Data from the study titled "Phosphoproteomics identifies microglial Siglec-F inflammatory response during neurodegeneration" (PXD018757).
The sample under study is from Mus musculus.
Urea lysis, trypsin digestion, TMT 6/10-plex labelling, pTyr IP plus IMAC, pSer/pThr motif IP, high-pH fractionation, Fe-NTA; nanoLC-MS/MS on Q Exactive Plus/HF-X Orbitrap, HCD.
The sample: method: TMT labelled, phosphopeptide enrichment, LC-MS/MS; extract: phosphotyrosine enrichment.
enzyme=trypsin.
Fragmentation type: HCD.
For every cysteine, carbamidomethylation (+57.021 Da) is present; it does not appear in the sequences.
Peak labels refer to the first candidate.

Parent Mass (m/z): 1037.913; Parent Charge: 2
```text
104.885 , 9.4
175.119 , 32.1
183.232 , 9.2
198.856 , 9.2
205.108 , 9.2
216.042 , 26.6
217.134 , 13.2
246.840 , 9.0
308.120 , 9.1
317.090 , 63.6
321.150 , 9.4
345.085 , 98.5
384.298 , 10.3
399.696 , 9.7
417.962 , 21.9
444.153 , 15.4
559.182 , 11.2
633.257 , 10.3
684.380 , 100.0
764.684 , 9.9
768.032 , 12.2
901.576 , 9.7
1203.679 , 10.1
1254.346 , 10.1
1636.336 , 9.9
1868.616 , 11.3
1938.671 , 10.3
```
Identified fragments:
y(6): 684.38
b(2): 345.09
a(2): 317.09
y(1): 175.12
imm(Y(ph)): 216.04
b(3): 444.15
b(4): 559.18
Peptide: TY(ph)VDPFTY(ph)EDPNQAVR
Confidence in the match: 75%
Alternative assignments: TY(ph)VDPFT(ph)YEDPNQAVR - 10%
Too few site-determining ions to place the modification firmly.